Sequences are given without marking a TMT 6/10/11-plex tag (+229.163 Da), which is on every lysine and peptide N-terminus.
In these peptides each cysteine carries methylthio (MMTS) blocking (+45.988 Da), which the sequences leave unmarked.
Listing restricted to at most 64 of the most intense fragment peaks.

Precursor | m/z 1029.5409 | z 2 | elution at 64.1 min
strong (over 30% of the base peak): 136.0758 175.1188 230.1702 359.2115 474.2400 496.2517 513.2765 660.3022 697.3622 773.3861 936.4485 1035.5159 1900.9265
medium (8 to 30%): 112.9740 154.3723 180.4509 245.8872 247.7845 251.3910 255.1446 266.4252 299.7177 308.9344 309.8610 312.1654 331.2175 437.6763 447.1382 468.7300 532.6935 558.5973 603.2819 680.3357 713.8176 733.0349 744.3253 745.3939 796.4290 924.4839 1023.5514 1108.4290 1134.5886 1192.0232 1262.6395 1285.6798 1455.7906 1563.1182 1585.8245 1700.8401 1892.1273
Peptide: EDEGLYVVQVPSPSGPR
ID confidence: near certain
Modifications: only the fixed ones | Formula: C88[13C]4H145N22[15N]O30 | Theoretical neutral mass: 2057.0632 Da | Precursor error: +2.0 ppm | Share of listed intensity explained: 68% | Bond coverage: 12 of 16 | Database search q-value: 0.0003 | Protein match: Myomesin-3 (MYOM3, G1SRL1) | Position in protein: 339-355 | Organism: Oryctolagus cuniculus | Measured neutral mass: 2057.067 Da | Stretches of unproven order: P11-S12, P13-P16
Peak labels: 136.0758 is Imm-Y | 175.1188 is y1 | 230.1702 is whole tag | 255.1446 is y2-17 | 312.1654 is y3-17 | 331.2175 is a1 | 359.2115 is b1 | 474.2400 is b2 | 496.2517 is y5-17 | 513.2765 is y5 | 603.2819 is b3 | 660.3022 is b4 | 680.3357 is y7-17 | 697.3622 is y7 | 745.3939 is a5 | 773.3861 is b5 | 796.4290 is y8 | 924.4839 is y9 | 936.4485 is b6 | 1023.5514 is y10 | 1035.5159 is b7 | 1134.5886 is b8 | 1262.6395 is b9 | 1285.6798 is y12 | 1455.7906 is y14

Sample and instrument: Sample origin: Oryctolagus cuniculus. Sample details: strain: New Zealand White; material: left ventricular myocardium; tmt channels: daunorubicin-treated and saline control, 3 animals each. Protease: trypsin. MS instrument: Q Exactive | fragmentation: HCD.